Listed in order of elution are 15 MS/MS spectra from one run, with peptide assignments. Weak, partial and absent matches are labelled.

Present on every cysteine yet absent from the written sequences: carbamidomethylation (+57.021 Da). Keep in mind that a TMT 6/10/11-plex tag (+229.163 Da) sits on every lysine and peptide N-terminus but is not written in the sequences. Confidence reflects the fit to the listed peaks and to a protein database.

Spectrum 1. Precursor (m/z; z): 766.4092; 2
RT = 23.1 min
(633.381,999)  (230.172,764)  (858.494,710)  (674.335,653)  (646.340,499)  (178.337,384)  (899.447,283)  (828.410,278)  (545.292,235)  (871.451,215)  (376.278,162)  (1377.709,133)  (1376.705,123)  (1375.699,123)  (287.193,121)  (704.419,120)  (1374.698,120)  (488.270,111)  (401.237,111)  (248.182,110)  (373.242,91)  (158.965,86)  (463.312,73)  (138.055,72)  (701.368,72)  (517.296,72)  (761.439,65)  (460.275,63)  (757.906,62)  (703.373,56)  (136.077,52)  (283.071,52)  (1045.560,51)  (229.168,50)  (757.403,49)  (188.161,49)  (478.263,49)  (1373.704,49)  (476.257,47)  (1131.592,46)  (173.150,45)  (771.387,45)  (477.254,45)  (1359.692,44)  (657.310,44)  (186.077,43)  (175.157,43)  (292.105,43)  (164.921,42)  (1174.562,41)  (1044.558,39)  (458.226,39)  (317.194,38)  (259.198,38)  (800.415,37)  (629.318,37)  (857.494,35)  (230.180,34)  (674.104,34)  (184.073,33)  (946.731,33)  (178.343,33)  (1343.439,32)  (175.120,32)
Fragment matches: {"376.278": "y1", "463.312": "y2", "633.381": "y4", "704.419": "y5", "761.439": "y6", "858.494": "y7", "1044.558": "y9", "1131.592": "y10", "287.193": "b1", "401.237": "b2", "488.270": "b3", "545.292": "b4", "674.335": "b5", "771.387": "b6", "828.410": "b7", "899.447": "b8", "657.310": "b5-NH3", "259.198": "a1", "373.242": "a2", "460.275": "a3", "517.296": "a4", "646.340": "a5", "800.415": "a7", "871.451": "a8", "757.403": "precursor-H2O 2+", "757.906": "precursor-NH3 2+", "230.172": "cleaved tag"}
Rank 1: GNSGEPGAP(+15.99)GSK
Confidence: medium

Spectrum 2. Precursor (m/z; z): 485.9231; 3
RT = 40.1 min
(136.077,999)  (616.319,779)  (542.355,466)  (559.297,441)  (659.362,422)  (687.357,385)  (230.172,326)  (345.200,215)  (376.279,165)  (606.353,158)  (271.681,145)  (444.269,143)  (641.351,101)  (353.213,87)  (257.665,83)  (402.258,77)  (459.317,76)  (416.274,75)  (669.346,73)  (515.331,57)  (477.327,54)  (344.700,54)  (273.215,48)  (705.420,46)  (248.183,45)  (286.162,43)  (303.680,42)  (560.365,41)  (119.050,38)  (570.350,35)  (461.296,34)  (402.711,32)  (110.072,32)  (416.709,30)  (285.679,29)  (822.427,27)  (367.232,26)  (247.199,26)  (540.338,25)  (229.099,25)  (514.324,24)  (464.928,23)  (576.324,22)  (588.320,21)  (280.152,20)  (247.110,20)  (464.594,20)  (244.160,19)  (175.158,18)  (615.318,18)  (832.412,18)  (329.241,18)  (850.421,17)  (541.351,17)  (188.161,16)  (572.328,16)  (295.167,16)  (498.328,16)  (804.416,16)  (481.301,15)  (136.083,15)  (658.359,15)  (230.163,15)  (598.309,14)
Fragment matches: {"376.279": "y1", "459.317": "y2", "230.163": "y2 2+", "606.353": "y3", "303.680": "y3 2+", "345.200": "b1", "444.269": "b2", "559.297": "b3", "616.319": "b4", "687.357": "b5", "850.421": "b6", "542.355": "y3-CH4SO", "271.681": "y3-CH4SO 2+", "295.167": "y3-NH3 2+", "705.420": "y4-CH4SO", "598.309": "b4-H2O", "669.346": "b5-H2O", "832.412": "b6-H2O", "416.274": "a2", "588.320": "a4", "659.362": "a5", "822.427": "a6", "464.594": "precursor-CH4SO 3+", "136.077": "imm. Y", "230.172": "cleaved tag", "464.928": "precursor-CH4SO 3+ 13C"}
Rank 1: DVDGAYM(+15.99)T(-18.01)K
Confidence: fairly high
Modifications: oxidation on M7 and dehydration on T8; Elemental formula: C58[13C]8H104N12[15N]2O20S; Precursor mass error: -0.4 ppm; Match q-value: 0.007

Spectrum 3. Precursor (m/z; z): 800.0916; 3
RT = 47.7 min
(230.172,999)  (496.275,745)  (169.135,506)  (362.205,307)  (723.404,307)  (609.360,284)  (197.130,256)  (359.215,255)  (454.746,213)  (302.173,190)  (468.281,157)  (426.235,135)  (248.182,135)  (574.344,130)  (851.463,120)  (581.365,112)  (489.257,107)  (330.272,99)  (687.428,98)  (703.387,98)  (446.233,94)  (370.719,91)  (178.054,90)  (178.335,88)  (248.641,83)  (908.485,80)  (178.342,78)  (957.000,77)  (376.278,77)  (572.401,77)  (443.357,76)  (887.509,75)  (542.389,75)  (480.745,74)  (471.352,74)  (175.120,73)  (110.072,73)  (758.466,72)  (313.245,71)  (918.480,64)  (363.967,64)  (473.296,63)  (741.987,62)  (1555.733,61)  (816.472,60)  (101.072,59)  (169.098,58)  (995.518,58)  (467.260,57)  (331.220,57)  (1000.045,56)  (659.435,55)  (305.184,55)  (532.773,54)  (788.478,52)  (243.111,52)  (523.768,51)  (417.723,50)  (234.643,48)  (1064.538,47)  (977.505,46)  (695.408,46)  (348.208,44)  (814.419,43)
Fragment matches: {"302.173": "y3", "359.215": "b1", "496.275": "b2", "248.641": "b2 2+", "609.360": "b3", "305.184": "b3 2+", "723.404": "b4", "362.205": "b4 2+", "851.463": "b5", "426.235": "b5 2+", "908.485": "b6", "454.746": "b6 2+", "995.518": "b7", "1555.733": "b12", "957.000": "b13 2+", "417.723": "b5-NH3 2+", "446.233": "b6-NH3 2+", "977.505": "b7-H2O", "489.257": "b7-H2O 2+", "1064.538": "b8-H2O", "532.773": "b8-H2O 2+", "331.220": "a1", "468.281": "a2", "581.365": "a3", "695.408": "a4", "169.098": "int AP", "169.135": "int PV-CO", "197.130": "int PV", "243.111": "int NQ", "443.357": "int KL-CO", "471.352": "int KL", "473.296": "int DK", "542.389": "int KLA", "574.344": "int TDK", "687.428": "int TDKL", "703.387": "int ETDK", "101.072": "imm. Q", "110.072": "imm. H", "230.172": "cleaved tag"}
Rank 1: EHLNQGSSQETDKLAPVS
Confidence: high
Modifications: only the fixed ones; Elemental formula: C96[13C]8H170N26[15N]2O36; Precursor mass error: -0.5 ppm; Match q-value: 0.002

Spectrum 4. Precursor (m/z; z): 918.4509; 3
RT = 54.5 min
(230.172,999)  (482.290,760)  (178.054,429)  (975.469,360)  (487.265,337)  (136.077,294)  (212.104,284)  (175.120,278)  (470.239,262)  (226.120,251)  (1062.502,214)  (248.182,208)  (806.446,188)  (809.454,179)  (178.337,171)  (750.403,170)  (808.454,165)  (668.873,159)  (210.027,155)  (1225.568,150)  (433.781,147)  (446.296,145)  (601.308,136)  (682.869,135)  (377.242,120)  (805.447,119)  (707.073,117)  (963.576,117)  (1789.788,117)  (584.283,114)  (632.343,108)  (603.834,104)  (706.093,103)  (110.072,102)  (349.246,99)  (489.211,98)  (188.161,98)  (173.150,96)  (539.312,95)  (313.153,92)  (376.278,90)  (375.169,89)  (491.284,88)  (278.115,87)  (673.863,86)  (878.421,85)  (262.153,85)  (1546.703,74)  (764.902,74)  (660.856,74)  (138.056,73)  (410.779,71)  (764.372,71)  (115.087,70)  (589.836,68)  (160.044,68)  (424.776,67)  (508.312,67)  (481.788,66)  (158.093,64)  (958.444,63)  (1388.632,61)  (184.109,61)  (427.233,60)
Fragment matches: {"175.120": "y1", "262.153": "y2", "487.265": "y4", "601.308": "y5", "764.372": "y6", "878.421": "y7", "975.469": "y8", "1062.502": "y9", "1225.568": "y10", "1388.632": "y11", "1546.703": "y13", "1789.788": "y15", "377.242": "b1", "491.284": "b2", "424.776": "b3 2+", "963.576": "b4", "482.290": "b4 2+", "539.312": "b5 2+", "603.834": "b6 2+", "632.343": "b7 2+", "682.869": "b8 2+", "158.093": "y1-NH3", "470.239": "y4-NH3", "584.283": "y5-NH3", "958.444": "y8-NH3", "673.863": "b8-H2O 2+", "349.246": "a1", "184.109": "int PN-CO", "212.104": "int PN", "226.120": "int PQ", "278.115": "int NY", "313.153": "int PQS", "375.169": "int PNY", "489.211": "int PNYN", "136.077": "imm. Y", "230.172": "cleaved tag"}
Rank 1: FNKN(+0.98)NEGTYYSPNYNPQSR selected as M+1
Confidence: fairly high
Modifications: deamidation on N4; Elemental formula: C116[13C]8H180N30[15N]2O39

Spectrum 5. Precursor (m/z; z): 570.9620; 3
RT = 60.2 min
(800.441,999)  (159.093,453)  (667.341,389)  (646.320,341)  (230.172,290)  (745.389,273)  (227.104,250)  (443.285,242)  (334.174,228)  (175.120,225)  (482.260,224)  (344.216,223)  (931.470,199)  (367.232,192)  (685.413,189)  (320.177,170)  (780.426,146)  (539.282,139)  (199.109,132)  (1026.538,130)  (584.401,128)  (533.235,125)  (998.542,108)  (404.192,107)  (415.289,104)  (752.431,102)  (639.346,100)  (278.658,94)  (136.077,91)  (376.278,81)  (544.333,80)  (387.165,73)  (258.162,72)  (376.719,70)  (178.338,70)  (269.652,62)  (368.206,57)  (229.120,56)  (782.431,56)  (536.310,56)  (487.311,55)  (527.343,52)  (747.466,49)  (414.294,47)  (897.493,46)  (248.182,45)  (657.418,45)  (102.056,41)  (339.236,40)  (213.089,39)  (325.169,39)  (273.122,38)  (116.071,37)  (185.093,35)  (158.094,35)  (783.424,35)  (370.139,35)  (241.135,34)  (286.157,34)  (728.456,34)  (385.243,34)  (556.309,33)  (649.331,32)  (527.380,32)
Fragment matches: {"175.120": "y1", "404.192": "y3", "533.235": "y4", "646.320": "y5", "745.389": "y6", "931.470": "y7", "367.232": "b1", "482.260": "b2", "539.282": "b3", "667.341": "b4", "334.174": "b4 2+", "780.426": "b5", "158.094": "y1-NH3", "273.122": "y2-NH3", "387.165": "y3-NH3", "1026.538": "y8-H2O", "649.331": "b4-H2O", "325.169": "b4-H2O 2+", "339.236": "a1", "639.346": "a4", "752.431": "a5", "258.162": "int WV-CO", "286.157": "int WV", "102.056": "imm. E", "159.093": "imm. W", "230.172": "cleaved tag"}
Rank 1: HN(+0.98)GQIWVLENDR
Confidence: high
Modifications: deamidation on N2; Elemental formula: C72[13C]4H116N21[15N]O23; Precursor mass error: -2.7 ppm; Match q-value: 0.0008

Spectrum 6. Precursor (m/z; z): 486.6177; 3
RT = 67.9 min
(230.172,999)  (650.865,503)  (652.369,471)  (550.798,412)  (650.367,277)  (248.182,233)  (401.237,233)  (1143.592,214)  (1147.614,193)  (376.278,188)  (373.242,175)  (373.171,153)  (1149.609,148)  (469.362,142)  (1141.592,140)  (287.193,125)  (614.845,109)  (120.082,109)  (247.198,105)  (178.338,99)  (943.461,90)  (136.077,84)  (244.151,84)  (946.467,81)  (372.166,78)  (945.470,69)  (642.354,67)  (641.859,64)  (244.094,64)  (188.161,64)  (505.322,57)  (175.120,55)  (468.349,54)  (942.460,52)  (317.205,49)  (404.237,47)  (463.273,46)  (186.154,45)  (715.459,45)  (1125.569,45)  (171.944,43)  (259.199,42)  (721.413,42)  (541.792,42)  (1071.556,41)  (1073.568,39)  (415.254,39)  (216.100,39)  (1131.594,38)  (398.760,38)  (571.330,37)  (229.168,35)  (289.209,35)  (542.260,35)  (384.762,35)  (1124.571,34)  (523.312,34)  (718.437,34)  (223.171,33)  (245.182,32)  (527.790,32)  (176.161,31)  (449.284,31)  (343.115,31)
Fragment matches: {"376.278": "y1", "571.330": "y8 2+", "317.205": "b1", "404.237": "b2", "721.413": "b5", "289.209": "a1", "523.312": "a3", "120.082": "imm. F", "230.172": "cleaved tag"}
Rank 1: SSFVAPLEK with a sodium ion in place of a proton (+21.982 Da); the site is not settled
Confidence: low

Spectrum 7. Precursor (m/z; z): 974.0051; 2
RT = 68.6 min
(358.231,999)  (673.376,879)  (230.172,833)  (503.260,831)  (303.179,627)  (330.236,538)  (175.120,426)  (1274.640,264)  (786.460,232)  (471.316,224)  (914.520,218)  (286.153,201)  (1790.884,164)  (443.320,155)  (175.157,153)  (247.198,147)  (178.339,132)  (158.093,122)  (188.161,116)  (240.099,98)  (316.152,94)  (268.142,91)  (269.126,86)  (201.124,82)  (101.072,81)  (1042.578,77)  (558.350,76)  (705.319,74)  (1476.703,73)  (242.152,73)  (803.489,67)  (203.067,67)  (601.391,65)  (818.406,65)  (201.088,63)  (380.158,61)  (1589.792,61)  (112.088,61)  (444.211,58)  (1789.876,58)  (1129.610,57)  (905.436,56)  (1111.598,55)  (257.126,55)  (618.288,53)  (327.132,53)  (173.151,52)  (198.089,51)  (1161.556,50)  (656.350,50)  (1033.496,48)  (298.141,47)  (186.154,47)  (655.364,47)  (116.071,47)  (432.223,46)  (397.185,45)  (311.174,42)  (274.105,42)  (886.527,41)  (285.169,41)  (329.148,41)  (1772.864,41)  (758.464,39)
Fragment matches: {"175.120": "y1", "303.179": "y2", "432.223": "y3", "503.260": "y4", "618.288": "y5", "705.319": "y6", "818.406": "y7", "905.436": "y8", "1033.496": "y9", "1161.556": "y10", "1274.640": "y11", "1476.703": "y13", "1589.792": "y14", "358.231": "b1", "471.316": "b2", "558.350": "b3", "673.376": "b4", "786.460": "b5", "914.520": "b6", "1042.578": "b7", "1129.610": "b8", "158.093": "y1-NH3", "285.169": "y2-H2O", "286.153": "y2-NH3", "655.364": "b4-H2O", "656.350": "b4-NH3", "1111.598": "b8-H2O", "330.236": "a1", "443.320": "a2", "758.464": "a5", "886.527": "a6", "201.088": "int AE", "201.124": "int IS", "203.067": "int SN(+0.98)", "242.152": "int LQ", "257.126": "int QQ", "274.105": "int SDA", "298.141": "int ISN(+0.98)-H2O", "316.152": "int ISN(+0.98)", "329.148": "int AEQ", "444.211": "int SN(+0.98)LQ", "101.072": "imm. Q", "112.088": "imm. R-NH3", "230.172": "cleaved tag"}
Rank 1: QISN(+0.98)LQQSISDAEQR
Confidence: high
Modifications: deamidation on N4; Elemental formula: C77[13C]4H136N23[15N]O31; Precursor mass error: +2.5 ppm; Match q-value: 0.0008

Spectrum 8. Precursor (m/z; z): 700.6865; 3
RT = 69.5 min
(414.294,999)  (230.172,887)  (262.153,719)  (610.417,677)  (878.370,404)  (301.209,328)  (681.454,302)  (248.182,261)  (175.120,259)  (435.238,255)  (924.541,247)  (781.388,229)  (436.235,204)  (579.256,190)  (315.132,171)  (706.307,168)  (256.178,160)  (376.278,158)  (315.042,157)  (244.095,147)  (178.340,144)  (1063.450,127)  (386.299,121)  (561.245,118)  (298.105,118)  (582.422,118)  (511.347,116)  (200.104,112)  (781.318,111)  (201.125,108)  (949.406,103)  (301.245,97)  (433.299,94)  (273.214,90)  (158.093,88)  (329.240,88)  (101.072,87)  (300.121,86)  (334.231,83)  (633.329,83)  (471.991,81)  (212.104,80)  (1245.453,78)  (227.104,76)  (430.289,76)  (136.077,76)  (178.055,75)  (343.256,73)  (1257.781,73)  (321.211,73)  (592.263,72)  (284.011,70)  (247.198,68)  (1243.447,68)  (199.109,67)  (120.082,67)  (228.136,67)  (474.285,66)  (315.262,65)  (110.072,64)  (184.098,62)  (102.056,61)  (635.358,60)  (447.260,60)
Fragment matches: {"175.120": "y1", "262.153": "y2", "579.256": "y4", "781.318": "y6", "878.370": "y7", "949.406": "y8", "1063.450": "y9", "301.209": "b1", "414.294": "b2", "511.347": "b3", "610.417": "b4", "681.454": "b5", "924.541": "b7", "158.093": "y1-NH3", "561.245": "y4-H2O", "273.214": "a1", "386.299": "a2", "582.422": "a4", "200.104": "int AQ", "228.136": "int LN", "244.095": "int QD", "300.121": "int PSD", "315.132": "int AQD", "101.072": "imm. Q", "230.172": "cleaved tag"}
Rank 1: AIPVAQDLNAPSDW(+15.99)DSR
Confidence: medium

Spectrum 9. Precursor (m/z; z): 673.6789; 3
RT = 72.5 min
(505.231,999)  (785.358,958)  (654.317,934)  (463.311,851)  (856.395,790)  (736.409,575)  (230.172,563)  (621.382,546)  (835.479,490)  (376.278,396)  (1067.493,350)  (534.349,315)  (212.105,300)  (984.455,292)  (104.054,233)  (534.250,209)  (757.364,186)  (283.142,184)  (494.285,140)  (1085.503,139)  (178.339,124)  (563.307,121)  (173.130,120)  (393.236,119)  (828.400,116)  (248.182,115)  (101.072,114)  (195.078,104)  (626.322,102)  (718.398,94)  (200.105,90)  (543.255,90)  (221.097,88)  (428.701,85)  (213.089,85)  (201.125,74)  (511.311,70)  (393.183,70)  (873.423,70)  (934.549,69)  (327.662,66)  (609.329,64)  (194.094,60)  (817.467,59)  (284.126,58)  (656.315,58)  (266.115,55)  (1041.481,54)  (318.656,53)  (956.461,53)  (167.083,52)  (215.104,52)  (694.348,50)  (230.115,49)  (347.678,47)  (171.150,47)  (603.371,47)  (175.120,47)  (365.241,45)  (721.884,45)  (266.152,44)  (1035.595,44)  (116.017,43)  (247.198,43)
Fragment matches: {"376.278": "y1", "463.311": "y2", "534.349": "y3", "621.382": "y4", "736.409": "y5", "835.479": "y6", "934.549": "y7", "1035.595": "y8", "393.236": "b1", "494.285": "b2", "654.317": "b3", "785.358": "b4", "856.395": "b5", "984.455": "b6", "1085.503": "b7", "603.371": "y4-H2O", "718.398": "y5-H2O", "817.467": "y6-H2O", "1067.493": "b7-H2O", "365.241": "a1", "626.322": "a3", "757.364": "a4", "828.400": "a5", "956.461": "a6", "173.130": "int TV-CO", "200.105": "int AQ", "201.125": "int TV", "212.105": "int QT-H2O", "215.104": "int VD", "230.115": "int QT", "101.072": "imm. Q", "104.054": "imm. M", "230.172": "cleaved tag"}
Rank 1: YTCMAQTVVDSASK
Confidence: low
Other candidates: YTCMAQTVVDGTSK (low)
Different peptides fit this precursor.

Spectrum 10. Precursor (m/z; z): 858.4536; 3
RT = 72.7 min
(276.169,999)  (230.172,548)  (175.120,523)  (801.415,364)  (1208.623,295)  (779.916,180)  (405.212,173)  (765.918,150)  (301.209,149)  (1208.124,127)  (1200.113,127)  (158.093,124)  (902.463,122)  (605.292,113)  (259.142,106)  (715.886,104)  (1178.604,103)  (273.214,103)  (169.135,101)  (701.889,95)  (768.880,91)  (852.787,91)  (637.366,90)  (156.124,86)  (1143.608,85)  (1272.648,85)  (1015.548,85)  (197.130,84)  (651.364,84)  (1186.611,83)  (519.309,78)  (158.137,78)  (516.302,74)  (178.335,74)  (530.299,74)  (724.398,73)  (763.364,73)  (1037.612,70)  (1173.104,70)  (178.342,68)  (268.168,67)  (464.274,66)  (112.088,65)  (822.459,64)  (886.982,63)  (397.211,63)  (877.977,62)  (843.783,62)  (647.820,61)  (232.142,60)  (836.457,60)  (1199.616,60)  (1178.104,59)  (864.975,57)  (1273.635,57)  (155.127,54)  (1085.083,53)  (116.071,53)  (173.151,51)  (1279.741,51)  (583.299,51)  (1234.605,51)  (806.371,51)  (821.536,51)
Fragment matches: {"175.120": "y1", "276.169": "y2", "405.212": "y3", "605.292": "y5", "801.415": "y7", "902.463": "y8", "1015.548": "y9", "1143.608": "y10", "1272.648": "y11", "768.880": "y13 2+", "301.209": "b1", "464.274": "b2", "821.536": "b3", "1037.612": "b5", "519.309": "b5 2+", "651.364": "b7 2+", "715.886": "b8 2+", "779.916": "b9 2+", "836.457": "b10 2+", "886.982": "b11 2+", "1085.083": "b15 2+", "158.093": "y1-NH3", "259.142": "y2-NH3", "877.977": "b11-H2O 2+", "273.214": "a1", "852.787": "precursor-NH3 3+", "169.135": "int PV-CO", "197.130": "int PV", "268.168": "int PVA", "397.211": "int PVAE", "112.088": "imm. R-NH3", "230.172": "cleaved tag"}
Rank 1: AYKSELEEQLTPVAEETR + a sodium ion in place of a proton (+21.982 Da) (site open)
Confidence: fairly high

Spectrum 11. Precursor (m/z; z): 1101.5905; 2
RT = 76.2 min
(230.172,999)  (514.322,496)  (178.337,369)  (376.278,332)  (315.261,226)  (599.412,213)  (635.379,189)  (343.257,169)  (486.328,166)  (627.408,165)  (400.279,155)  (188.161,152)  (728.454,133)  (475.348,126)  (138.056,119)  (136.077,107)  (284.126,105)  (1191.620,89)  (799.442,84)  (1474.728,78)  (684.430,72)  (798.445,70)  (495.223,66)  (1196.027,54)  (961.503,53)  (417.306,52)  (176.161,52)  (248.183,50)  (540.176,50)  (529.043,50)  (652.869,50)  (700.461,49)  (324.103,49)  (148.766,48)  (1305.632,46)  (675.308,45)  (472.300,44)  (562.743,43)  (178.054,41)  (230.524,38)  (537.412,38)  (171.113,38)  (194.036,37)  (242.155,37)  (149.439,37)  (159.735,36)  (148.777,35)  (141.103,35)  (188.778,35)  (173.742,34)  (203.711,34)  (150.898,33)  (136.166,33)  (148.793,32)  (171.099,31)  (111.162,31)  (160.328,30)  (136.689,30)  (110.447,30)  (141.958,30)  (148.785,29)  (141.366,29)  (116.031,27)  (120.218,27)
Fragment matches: {"376.278": "y1", "475.348": "y2", "635.379": "y3", "798.445": "y4", "961.503": "y5", "1305.632": "y9", "343.257": "b1", "400.279": "b2", "514.322": "b3", "627.408": "b4", "728.454": "b5", "315.261": "a1", "486.328": "a3", "599.412": "a4", "700.461": "a5", "284.126": "int PAD", "136.077": "imm. Y", "230.172": "cleaved tag", "799.442": "y4 13C"}
Rank 1: IGNITPADAGTYYCVK selected as M+1
Confidence: high
Modifications: only the fixed ones; Elemental formula: C93[13C]8H159N21[15N]2O29S; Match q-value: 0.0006

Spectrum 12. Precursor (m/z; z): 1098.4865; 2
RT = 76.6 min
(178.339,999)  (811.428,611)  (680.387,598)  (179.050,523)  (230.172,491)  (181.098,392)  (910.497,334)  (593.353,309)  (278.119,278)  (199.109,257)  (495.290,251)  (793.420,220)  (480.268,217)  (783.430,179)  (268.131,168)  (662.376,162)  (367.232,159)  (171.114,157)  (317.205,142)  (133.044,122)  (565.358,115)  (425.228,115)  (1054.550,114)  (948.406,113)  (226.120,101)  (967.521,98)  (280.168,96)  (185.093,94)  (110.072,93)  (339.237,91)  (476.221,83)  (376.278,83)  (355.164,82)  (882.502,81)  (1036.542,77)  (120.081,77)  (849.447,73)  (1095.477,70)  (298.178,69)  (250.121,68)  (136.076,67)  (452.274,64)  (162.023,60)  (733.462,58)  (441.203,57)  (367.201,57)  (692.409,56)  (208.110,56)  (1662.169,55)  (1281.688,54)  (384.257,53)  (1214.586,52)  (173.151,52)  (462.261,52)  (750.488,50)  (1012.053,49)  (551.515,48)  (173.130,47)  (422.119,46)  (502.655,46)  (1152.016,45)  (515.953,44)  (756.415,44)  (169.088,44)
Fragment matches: {"179.050": "y1", "278.119": "y2", "476.221": "y4", "317.205": "b1", "480.268": "b2", "593.353": "b3", "680.387": "b4", "811.428": "b5", "910.497": "b6", "967.521": "b7", "1054.550": "b8", "1214.586": "b9", "462.261": "b2-H2O", "662.376": "b4-H2O", "793.420": "b5-H2O", "1036.542": "b8-H2O", "452.274": "a2", "565.358": "a3", "783.430": "a5", "882.502": "a6", "171.114": "int PT-CO", "181.098": "int PT-H2O", "185.093": "int SP", "199.109": "int PT", "280.168": "int PTV-H2O", "298.178": "int PTV", "422.119": "int CCT", "133.044": "imm. C(cam)", "136.076": "imm. Y", "230.172": "cleaved tag"}
Rank 1: SYLSMVGSCCTSASPTVC
Confidence: high
Modifications: only the fixed ones; Elemental formula: C86[13C]4H147N22[15N]O32S4; Precursor mass error: +0.7 ppm; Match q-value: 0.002

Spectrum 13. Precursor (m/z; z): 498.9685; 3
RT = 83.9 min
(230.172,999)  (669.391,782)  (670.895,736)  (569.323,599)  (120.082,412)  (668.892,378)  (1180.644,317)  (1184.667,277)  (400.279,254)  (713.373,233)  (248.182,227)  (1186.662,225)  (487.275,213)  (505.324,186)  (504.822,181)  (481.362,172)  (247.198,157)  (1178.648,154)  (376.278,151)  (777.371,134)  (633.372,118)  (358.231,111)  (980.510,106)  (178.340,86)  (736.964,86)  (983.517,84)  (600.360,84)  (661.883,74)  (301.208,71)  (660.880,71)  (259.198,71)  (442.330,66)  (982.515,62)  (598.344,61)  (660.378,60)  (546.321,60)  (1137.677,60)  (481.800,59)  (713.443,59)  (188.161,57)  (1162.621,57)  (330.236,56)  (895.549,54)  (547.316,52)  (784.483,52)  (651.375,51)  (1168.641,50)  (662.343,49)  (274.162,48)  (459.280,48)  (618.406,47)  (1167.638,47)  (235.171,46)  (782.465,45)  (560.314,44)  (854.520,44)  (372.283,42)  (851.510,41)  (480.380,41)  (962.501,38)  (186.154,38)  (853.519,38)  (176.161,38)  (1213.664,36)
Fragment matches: none
Rank 1: unidentified

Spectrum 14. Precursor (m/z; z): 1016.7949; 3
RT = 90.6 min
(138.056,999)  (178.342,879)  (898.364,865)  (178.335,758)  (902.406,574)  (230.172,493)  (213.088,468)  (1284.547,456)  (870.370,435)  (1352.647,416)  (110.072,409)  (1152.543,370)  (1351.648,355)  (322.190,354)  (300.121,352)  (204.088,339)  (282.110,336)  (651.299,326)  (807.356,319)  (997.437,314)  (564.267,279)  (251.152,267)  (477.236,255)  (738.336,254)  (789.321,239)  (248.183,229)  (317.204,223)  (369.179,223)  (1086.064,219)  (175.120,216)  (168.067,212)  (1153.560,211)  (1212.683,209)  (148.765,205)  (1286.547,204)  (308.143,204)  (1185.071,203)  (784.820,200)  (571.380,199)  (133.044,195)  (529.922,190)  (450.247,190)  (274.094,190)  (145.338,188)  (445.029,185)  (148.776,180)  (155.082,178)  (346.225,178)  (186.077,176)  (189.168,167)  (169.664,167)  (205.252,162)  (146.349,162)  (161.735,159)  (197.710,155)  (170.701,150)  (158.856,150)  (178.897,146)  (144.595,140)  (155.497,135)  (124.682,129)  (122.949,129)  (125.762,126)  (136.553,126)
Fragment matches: {"175.120": "y1", "322.190": "y2", "789.321": "y5", "902.406": "y6", "1152.543": "y8", "1351.648": "y11", "317.204": "b1", "477.236": "b2", "564.267": "b3", "651.299": "b4", "738.336": "b5", "898.364": "b6", "997.437": "b7", "1284.547": "b10", "870.370": "a6", "282.110": "int PDS-H2O", "300.121": "int PDS", "110.072": "imm. H", "133.044": "imm. C(cam)", "230.172": "cleaved tag", "1352.647": "y11 13C"}
Rank 1: SCSSSCVATDPDSIGAAHLIFCCFR selected as M+1
Confidence: high
Modifications: only the fixed ones; Elemental formula: C124[13C]4H200N35[15N]O42S4; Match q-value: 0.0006

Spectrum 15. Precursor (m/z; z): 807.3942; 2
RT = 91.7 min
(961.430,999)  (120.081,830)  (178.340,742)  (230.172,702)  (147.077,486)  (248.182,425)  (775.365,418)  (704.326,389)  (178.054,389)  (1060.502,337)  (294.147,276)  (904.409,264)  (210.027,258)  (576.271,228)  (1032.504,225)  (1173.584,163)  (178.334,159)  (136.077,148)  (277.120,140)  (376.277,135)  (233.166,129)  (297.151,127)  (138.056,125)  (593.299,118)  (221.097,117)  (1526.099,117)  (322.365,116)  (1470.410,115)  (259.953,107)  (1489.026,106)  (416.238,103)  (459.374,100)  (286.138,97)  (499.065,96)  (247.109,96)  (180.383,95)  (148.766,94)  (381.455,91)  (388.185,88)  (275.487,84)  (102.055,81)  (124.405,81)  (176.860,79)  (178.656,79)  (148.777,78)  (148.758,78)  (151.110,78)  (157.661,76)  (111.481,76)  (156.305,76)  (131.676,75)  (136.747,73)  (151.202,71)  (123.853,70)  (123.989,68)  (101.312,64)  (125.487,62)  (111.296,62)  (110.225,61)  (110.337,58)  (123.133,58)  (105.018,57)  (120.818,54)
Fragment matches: {"147.077": "y1", "294.147": "y2", "416.238": "b2", "576.271": "b3", "704.326": "b4", "775.365": "b5", "904.409": "b6", "961.430": "b7", "1060.502": "b8", "1173.584": "b9", "277.120": "y2-NH3", "1032.504": "a8", "102.055": "imm. E", "120.081": "imm. F", "230.172": "cleaved tag"}
Rank 1: GECQAEGVLFFQ
Confidence: high
Modifications: only the fixed ones; Elemental formula: C69[13C]4H109N16[15N]O22S; Precursor mass error: -1.2 ppm; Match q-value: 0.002

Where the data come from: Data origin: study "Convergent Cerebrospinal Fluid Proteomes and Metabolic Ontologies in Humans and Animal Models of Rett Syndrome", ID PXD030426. Species listed for the study: Homo sapiens and Rattus norvegicus. Digestion was done with trypsin. Instrument: Orbitrap Fusion Lumos (fragmentation by HCD).